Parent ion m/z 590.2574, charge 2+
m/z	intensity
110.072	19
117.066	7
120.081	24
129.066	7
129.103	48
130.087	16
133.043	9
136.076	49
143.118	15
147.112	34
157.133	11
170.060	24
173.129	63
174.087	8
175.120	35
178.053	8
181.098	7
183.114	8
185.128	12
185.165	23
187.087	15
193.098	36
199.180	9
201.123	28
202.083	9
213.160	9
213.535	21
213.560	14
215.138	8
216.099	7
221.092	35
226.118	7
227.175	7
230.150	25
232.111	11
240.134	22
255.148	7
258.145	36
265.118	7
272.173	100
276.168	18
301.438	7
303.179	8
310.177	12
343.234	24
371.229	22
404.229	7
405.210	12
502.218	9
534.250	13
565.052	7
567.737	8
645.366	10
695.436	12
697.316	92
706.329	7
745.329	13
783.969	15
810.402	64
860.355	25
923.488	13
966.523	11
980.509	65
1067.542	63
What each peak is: y1+ 175.120; y2+ 272.173; y6+ 745.329; y7+ 860.355; b2+ 221.092; y2-NH3+ 255.148; a2+ 193.098; imm. Y 136.076
Interpretation: GYVDGWDDPR
Est. probability: 99%
Other candidates: n/a
Modifications: none
Formula: C52H70N14O18
Precursor mass error: +0.8 ppm
Explained intensity: 22%
Bonds covered: 5 of 9
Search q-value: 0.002
Species: Danio rerio
Observed mass: 1178.500 Da
Probable co-eluting peptide: ISGLIYEETR, charge 2, m/z 590.81; its peaks: b2+ 201.123; b3+ 258.145; y2+ 276.168; b4+ 371.229; y3+ 405.210; y4+ 534.250; y5+ 697.316; y6+ 810.402; y7+ 923.488; y8+ 980.509; y9+ 1067.542

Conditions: Origin (species): Danio rerio. The sample: material: gastrointestinal tract. The sample was digested using trypsin. Peptides were fragmented with HCD and the spectra were recorded on Q Exactive HF.